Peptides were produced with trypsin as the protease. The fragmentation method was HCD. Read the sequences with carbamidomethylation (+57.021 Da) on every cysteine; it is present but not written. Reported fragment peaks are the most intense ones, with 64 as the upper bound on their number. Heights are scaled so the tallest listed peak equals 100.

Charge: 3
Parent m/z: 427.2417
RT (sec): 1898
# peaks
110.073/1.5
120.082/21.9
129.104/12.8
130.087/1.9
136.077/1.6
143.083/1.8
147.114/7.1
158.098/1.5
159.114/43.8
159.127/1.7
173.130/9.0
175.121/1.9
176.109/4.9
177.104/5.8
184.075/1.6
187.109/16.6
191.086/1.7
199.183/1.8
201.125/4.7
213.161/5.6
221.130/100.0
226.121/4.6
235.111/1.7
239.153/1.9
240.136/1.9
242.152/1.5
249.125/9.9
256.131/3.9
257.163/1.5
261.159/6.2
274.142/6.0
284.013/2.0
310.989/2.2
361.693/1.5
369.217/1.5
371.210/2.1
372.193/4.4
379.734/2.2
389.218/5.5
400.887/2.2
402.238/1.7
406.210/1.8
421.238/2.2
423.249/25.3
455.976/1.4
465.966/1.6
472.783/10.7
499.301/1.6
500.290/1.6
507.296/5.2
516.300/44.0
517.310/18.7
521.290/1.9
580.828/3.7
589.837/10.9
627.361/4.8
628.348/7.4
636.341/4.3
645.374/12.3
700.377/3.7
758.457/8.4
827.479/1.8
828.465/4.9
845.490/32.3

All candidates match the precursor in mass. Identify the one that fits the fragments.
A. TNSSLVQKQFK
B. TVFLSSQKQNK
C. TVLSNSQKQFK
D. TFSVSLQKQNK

D, i.e. TFSVSLQKQNK. The b and y ions that match come to 2 for A, 7 for B, 3 for C and 13 for D.

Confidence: 0.99
Ion assignments: 147.114 = y_1, 261.159 = y_2, 389.218 = y_3, 517.310 = y_4, 645.374 = y_5, 758.457 = y_6, 379.734 = y_6++, 845.490 = y_7, 423.249 = y_7++, 472.783 = y_8++, 516.300 = y_9++, 589.837 = y_10++, 249.125 = b_2, 129.104 = y_1-H2O, 130.087 = y_1-NH3, 371.210 = y_3-H2O, 372.193 = y_3-NH3, 499.301 = y_4-H2O, 500.290 = y_4-NH3, 628.348 = y_5-NH3, 827.479 = y_7-H2O, 828.465 = y_7-NH3, 507.296 = y_9-H2O++, 580.828 = y_10-H2O++, 221.130 = a_2, 421.238 = precursor-H2O+++, 159.114 = internal-SV-CO, 173.130 = internal-SL-CO, 187.109 = internal-SV, 201.125 = internal-SL, 235.111 = internal-FS, 242.152 = internal-LQ, 256.131 = internal-SVS-H2O, 257.163 = internal-QK, 274.142 = internal-SVS, 120.082 = imm(F)